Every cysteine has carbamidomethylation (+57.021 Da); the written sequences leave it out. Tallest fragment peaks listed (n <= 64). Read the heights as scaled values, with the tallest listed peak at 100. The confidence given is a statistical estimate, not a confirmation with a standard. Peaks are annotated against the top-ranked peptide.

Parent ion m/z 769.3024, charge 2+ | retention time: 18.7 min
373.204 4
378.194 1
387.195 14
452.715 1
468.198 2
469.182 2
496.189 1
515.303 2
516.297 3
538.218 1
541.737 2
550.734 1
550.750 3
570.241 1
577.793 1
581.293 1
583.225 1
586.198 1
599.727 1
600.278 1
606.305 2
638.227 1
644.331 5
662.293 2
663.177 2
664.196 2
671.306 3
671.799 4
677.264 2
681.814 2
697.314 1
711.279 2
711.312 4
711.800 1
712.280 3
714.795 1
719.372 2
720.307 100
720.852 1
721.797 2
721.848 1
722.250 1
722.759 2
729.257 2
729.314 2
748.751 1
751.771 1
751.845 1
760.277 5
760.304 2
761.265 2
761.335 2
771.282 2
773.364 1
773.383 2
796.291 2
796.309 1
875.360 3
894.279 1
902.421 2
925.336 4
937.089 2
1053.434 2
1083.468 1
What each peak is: 387.195 y3 +PDR, 515.303 y4 +K, 644.331 y5 +E, 773.383 y6 +E, 902.421 y7 +E, 599.727 y9^2+ +ES[+79.9663], 894.279 b7, 378.194 y6-H2O^2+, 550.750 y9-H3PO4^2+, 600.278 y10-H3PO4^2+, 538.218 b5-H3PO4, 796.291 b7-H3PO4, 925.336 b8-H3PO4, 1053.434 b9-H3PO4, 720.307 precursor-H3PO4^2+, 760.304 precursor-H2O^2+
Shortlist:
* [-17.0265]-QEVES[+79.9663]EEEKPDR (confident)
Modified residues: cyclisation to pyroglutamate on the N-terminus and phosphorylation on S5; Molecular formula: C59H93N16O30P; Monoisotopic mass: 1536.5981 Da; Precursor error: -5.1 ppm; Matched intensity: 62%; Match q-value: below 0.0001; From protein: Cysteine-rich protein 2-binding protein (KAT14, Q9H8E8); Observed mass: 1536.590 Da; Residues whose order the peaks leave open: Q1-V3, E4-S5, P10-R12

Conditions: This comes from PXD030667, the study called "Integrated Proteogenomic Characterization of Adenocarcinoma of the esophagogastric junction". The specimen is from Homo sapiens. Peptides were produced with trypsin as the protease. For these measurements the instrument was autoflex.